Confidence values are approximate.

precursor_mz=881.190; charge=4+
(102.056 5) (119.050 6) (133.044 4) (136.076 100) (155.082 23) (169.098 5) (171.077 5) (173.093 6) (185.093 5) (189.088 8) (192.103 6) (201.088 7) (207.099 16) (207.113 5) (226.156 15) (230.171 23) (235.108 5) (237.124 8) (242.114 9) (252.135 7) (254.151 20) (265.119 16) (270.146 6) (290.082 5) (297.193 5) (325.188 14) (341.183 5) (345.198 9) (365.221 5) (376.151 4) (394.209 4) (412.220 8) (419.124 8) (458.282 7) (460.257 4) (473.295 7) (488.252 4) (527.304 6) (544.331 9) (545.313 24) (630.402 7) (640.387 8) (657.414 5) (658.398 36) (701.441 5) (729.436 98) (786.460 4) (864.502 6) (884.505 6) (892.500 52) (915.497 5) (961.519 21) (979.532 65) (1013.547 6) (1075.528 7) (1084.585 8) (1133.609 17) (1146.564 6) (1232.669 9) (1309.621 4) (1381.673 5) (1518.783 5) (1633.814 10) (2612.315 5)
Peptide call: (tmt)-DLSLAYSPGVAYAC(cam)EEIAK(tmt)DPATAAEYTS (prob. 0.90)
Mods: a TMT 6/10/11-plex tag on the N-terminus, carbamidomethylation on C14 and a TMT 6/10/11-plex tag on K19
Cleavages seen: 11 of 28
Source protein: Malic enzyme (NADP) (maeB, Q0KCX7)
Residues: 50-78
Protein's organism: Cupriavidus necator
Neutral mass: 3520.731 Da
Cleavage: one end was not made by the enzyme
Order not fixed by the main ion series: P8-G9, A11-D20, P21-Y27, T28-S29
Fragment matches:
207.099: y2
345.198: b1
458.282: b2
545.313: b3
658.398: b4
729.436: b5
892.500: b6
979.532: b7
1133.609: b9
1232.669: b10
2612.315: b20
189.088: y2-H2O
527.304: b3-H2O
640.387: b4-H2O
961.519: b7-H2O
630.402: a4
701.441: a5
864.502: a6
155.082: PG internal
169.098: PA internal
173.093: AT internal
185.093: SP internal
201.088: AE internal
207.113: AY-CO internal
235.108: AY internal
237.124: YT-CO internal
242.114: SPG internal
252.135: PAT-H2O internal
254.151: PGV internal
265.119: YT internal
270.146: PAT internal
290.082: C(cam)E internal
325.188: PGVA internal
341.183: SPGV internal
412.220: PATAA internal
419.124: C(cam)EE internal
473.295: K(tmt)D internal
488.252: PGVAY internal
544.331: AK(tmt)D internal
657.414: IAK(tmt)D internal
102.056: imm. E
133.044: imm. C(cam)
136.076: imm. Y
230.171: tag ion

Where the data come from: This sample is of Cupriavidus necator H16 origin. Conditions of this sample: strain: H16; material: cells. The digest was prepared with trypsin. MS/MS acquired on Q Exactive. Processing: isotope clusters collapsed and converted to charge 1; other peaks left as measured.